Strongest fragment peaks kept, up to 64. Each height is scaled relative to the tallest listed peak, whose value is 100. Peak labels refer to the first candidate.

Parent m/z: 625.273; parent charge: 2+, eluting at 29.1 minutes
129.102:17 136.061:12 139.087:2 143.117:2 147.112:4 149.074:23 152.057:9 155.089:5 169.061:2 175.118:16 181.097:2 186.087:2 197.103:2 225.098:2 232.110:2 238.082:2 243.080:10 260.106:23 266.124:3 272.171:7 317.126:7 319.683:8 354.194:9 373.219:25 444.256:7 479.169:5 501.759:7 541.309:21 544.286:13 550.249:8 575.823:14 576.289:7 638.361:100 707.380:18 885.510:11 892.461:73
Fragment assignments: 175.118 is y1+ +R, 373.219 is y3+ +PT, 444.256 is y4+ +A, 541.309 is y5+ +P, 638.361 is y6+ +P, 319.683 is y6++, 260.106 is b2+ +MQ, 317.126 is b3+ +G, 707.380 is y7-H3PO4+, 354.194 is y7-H3PO4++, 892.461 is y9-H3PO4+, 243.080 is b2-NH3+, 232.110 is a2+, 576.289 is p-H3PO4++, 186.087 is internal-QG
Assignment: MQGQS(+79.97)PPAPTR
ID confidence: very strong, 99%
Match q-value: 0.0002; Order not shown by the fragments: M1-Q2, Q4-S5, P9-T10

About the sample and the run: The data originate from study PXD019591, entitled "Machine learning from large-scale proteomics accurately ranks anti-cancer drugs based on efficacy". The sample originates from Homo sapiens. Conditions of this sample: material: cancer cell line. Proteins were cut into peptides with trypsin. What were the spectra measured on? Q Exactive Plus.